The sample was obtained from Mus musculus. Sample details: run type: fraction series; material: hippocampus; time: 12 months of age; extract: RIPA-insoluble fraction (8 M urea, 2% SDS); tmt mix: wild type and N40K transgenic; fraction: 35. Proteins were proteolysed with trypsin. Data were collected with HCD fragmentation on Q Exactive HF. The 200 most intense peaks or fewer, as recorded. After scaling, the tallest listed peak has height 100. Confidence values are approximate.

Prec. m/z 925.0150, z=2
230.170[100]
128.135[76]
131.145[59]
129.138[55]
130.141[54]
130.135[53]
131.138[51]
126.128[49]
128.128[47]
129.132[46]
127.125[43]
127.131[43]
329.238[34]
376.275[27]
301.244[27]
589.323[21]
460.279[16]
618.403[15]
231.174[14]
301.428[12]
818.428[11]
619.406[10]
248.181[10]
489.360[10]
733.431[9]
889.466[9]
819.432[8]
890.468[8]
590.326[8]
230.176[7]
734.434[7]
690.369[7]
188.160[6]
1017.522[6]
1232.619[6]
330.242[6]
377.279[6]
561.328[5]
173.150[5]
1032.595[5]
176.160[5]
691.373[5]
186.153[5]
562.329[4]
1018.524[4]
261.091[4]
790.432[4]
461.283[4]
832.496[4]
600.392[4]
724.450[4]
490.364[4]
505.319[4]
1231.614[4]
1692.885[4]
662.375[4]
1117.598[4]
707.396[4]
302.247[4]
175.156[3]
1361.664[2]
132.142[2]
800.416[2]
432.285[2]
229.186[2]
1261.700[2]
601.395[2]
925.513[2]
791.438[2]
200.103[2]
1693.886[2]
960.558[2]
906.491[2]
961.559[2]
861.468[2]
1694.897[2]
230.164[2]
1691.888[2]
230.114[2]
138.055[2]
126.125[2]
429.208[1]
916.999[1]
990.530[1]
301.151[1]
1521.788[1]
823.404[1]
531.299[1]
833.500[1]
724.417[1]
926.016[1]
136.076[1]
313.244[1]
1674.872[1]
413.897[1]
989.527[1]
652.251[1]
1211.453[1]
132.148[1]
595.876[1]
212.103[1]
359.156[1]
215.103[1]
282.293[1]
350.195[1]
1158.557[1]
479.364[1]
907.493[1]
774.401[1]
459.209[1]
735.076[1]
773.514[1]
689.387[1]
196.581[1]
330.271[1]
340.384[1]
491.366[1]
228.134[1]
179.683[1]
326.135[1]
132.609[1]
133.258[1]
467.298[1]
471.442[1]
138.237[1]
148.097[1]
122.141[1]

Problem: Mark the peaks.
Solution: 376.275: y1, 489.360: y2, 618.403: y3, 733.431: y4, 832.496: y5, 960.558: y6, 329.238: b1, 460.279: b2, 589.323: b3, 690.369: b4, 818.428: b5, 889.466: b6, 1017.522: b7, 1231.614: b9, 600.392: y3-H2O, 800.416: b5-H2O, 301.244: a1, 432.285: a2, 561.328: a3, 662.375: a4, 790.432: a5, 861.468: a6, 989.527: a7, 200.103: internal QA, 212.103: internal TQ-H2O, 215.103: internal VD, 228.134: internal QV, 230.114: internal TQ, 261.091: internal ME, 301.151: internal TQA, 359.156: internal ETQ, 429.208: internal TQAQ, 230.170: cleaved tag, 126.125: reporter ion, 126.128: reporter ion, 127.125: reporter ion, 127.131: reporter ion, 128.128: reporter ion, 128.135: reporter ion, 129.132: reporter ion, 129.138: reporter ion, 130.135: reporter ion, 130.141: reporter ion, 131.138: reporter ion, 131.145: reporter ion, 132.142: reporter ion isotope, 132.148: reporter ion isotope, 231.174: cleaved tag isotope, 302.247: a1 isotope, 330.242: b1 isotope, 377.279: y1 isotope, 461.283: b2 isotope, 490.364: y2 isotope, 491.366: y2 2nd isotope, 590.326: b3 isotope, 601.395: y3-H2O isotope, 619.406: y3 isotope, 691.373: b4 isotope, 734.434: y4 isotope, 791.438: a5 isotope, 819.432: b5 isotope, 833.500: y5 isotope, 890.468: b6 isotope, 961.559: y6 isotope, 990.530: a7 isotope, 1018.524: b7 isotope

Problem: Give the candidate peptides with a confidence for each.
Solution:
1. (tmt)-VMETQAQVDELK(tmt)	secure

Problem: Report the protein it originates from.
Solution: Vesicle-associated membrane protein 7 (Vamp7, P70280), residues 126 to 137.

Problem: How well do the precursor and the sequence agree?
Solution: That is an error of +4.6 ppm, since the calculated m/z is 925.0107.